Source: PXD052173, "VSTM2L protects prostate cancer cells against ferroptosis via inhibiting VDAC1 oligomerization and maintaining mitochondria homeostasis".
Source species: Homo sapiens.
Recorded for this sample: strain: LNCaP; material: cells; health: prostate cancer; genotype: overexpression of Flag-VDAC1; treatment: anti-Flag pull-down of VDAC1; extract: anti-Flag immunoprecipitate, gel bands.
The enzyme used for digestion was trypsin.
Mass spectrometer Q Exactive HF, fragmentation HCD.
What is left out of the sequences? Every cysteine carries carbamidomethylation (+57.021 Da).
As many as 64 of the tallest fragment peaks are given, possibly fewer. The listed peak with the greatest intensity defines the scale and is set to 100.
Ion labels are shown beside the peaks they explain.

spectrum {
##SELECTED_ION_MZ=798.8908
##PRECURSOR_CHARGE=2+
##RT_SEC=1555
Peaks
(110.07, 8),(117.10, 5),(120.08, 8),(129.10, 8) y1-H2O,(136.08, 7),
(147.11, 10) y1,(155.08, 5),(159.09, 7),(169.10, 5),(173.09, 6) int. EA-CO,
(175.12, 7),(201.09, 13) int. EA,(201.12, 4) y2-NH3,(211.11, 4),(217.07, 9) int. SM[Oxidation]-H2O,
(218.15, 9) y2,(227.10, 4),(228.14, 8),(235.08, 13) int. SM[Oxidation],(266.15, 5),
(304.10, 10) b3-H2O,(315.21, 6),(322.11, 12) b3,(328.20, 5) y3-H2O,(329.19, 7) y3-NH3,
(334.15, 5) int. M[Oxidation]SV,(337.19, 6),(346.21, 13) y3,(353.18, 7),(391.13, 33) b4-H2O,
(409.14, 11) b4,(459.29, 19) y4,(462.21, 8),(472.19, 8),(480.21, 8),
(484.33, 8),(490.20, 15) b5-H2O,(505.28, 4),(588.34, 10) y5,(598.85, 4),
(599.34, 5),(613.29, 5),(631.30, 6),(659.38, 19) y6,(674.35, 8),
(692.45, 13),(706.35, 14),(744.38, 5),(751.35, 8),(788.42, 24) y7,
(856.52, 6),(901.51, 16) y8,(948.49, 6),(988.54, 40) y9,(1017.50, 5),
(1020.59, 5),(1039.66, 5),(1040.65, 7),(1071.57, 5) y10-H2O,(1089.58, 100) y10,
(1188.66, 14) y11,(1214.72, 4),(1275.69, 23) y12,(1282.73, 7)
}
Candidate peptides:
* SSM[Oxidation]SVTSLEAELQAK (confidence 98%)
PTMs: oxidation on M3; Chemical formula: C65H113N17O27S; Explained intensity: 65%; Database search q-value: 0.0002; Protein's organism: Homo sapiens; Measured neutral mass: 1595.767 Da